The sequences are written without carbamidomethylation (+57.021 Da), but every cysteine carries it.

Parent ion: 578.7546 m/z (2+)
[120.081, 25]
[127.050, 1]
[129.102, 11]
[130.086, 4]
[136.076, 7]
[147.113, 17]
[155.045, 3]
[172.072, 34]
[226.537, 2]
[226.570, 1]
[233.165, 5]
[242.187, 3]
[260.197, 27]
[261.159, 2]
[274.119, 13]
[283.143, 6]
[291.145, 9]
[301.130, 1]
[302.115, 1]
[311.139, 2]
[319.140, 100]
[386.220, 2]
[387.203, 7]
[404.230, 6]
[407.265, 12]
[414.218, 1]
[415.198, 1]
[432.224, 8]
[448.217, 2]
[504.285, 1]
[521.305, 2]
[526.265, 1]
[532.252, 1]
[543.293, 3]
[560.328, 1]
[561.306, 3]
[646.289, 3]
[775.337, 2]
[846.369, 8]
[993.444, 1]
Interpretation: YFAENGENGR
Confidence: 99%
Not ruled out: nothing close
Chemical formula: C49H69N15O18 | Error: +0.1 ppm | Backbone bonds with an ion: 5 of 9
Fragment ions: 120.081 imm(F); 136.076 imm(Y); 283.143 a2; 311.139 b2; 532.252 y5; 646.289 y6; 775.337 y7; 846.369 y8; 993.444 y9

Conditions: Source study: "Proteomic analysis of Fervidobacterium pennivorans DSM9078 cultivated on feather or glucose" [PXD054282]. This one is from Fervidobacterium pennivorans DSM 9078. Sample details: strain: DSM 9078; genome: CP003260. Proteolytic enzyme: trypsin. Instrument = Orbitrap Exploris 480.